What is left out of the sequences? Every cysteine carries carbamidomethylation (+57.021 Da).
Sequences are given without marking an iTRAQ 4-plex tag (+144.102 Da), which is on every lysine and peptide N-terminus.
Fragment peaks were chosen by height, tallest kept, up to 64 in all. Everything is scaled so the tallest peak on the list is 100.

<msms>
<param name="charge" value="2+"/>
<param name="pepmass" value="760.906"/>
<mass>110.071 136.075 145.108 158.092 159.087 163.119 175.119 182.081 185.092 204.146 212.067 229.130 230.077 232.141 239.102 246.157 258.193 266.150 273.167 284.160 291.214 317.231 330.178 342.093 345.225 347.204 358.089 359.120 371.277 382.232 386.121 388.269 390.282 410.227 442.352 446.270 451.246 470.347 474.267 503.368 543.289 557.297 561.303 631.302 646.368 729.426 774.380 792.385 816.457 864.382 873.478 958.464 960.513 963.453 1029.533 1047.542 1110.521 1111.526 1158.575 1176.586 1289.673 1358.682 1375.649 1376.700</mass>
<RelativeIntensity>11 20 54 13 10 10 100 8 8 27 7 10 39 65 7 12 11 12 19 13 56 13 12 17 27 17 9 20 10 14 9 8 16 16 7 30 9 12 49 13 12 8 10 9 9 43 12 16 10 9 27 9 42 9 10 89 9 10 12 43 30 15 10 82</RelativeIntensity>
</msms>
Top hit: SLESSGSPSVVTAR (near certain, 99%)
Mods: only the fixed ones | Theoretical neutral mass: 1519.7964 Da | Share of listed intensity explained: 61% | Bond coverage: 11 of 13 | Protein match: Mucin-2 (Muc5b, E9Q5I3) | Order not fixed by the main ion series: P8-V10
Peaks accounted for: 145.11 intact tag | 158.09 y1-NH3 | 175.12 y1 | 185.09 internal-SP | 204.15 a1 | 229.13 y2-NH3 | 232.14 b1 | 246.16 y2 | 266.15 internal-PSV-H2O | 284.16 internal-PSV | 317.23 a2 | 330.18 y3-NH3 | 345.23 b2 | 347.20 y3 | 446.27 y4 | 474.27 b3 | 543.29 b4-H2O | 561.30 b4 | 729.43 y7 | 774.38 b7-H2O | 792.39 b7 | 816.46 y8 | 873.48 y9 | 958.46 b9-H2O | 960.51 y10 | 1029.53 y11-H2O | 1047.54 y11 | 1158.58 y12-H2O | 1176.59 y12 | 1289.67 y13

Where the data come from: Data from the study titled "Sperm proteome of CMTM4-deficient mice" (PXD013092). The sample is from Mus musculus. Experimental condition: material: sperm; itraq mix: Cmtm4 knockout and wild type. Proteins were cut into peptides with trypsin. Instrument | Q Exactive.